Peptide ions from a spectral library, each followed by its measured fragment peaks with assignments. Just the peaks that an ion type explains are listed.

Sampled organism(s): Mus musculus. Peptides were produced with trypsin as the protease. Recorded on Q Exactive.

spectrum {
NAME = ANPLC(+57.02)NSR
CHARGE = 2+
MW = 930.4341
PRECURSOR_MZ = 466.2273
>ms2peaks
{70.0665, 100} <Imm-P>
{86.0977, 43} <Imm-L/I>
{87.0566, 6} <Imm-N>
{133.0443, 5} <Imm-C(cam)>
{158.0934, 8} <a2>
{169.0626, 22} <b2-NH3>
{175.1200, 20} <y1>
{183.1507, 24} <internal PL-CO>
{186.0887, 28} <b2>
{211.1455, 10} <internal PL>
{255.1457, 8} <a3>
{283.1436, 6} <b3>
{371.1758, 6} <internal PLC(+57.02)>
{373.6878, 51} <y6(2+)>
{376.1940, 6} <y3>
{536.2274, 36} <y4>
{649.3130, 18} <y5>
{746.3647, 21} <y6>
}
Conf.: 0.98